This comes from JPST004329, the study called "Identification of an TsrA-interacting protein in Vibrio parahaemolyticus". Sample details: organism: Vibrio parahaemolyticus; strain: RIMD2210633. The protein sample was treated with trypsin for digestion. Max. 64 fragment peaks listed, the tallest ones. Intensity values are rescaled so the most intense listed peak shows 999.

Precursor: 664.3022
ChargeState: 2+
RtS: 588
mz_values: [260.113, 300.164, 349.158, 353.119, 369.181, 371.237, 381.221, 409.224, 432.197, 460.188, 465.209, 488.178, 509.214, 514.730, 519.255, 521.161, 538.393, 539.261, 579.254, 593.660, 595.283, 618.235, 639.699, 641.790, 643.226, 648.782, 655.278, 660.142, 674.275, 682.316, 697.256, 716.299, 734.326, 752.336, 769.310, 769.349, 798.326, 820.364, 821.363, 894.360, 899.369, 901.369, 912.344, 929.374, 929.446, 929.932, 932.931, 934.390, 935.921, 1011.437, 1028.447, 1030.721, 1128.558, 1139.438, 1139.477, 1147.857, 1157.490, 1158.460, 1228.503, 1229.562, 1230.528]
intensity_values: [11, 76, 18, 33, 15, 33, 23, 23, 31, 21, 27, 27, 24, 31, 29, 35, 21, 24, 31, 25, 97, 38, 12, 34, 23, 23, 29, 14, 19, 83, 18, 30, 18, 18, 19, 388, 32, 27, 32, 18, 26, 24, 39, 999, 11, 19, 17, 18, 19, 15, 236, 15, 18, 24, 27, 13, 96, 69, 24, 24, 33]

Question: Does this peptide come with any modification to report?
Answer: Yes, the peptide is modified: carbamidomethylation on C5.

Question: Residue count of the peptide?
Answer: A total of 12 residues.

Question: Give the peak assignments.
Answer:
y3: 409.224
int AEVC[Carbamidomethyl]: 460.188
y9^2+: 514.730
y10^2+: 579.254
y5: 595.283
y6: 682.316
y7: 769.349
b9-18: 901.369
y8-17: 912.344
y8: 929.374
y9-17: 1011.437
y9: 1028.447
y10-18: 1139.477
y10: 1157.490
y11: 1228.503

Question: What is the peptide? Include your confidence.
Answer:
* VAEVC[Carbamidomethyl]SSGEFSR	99%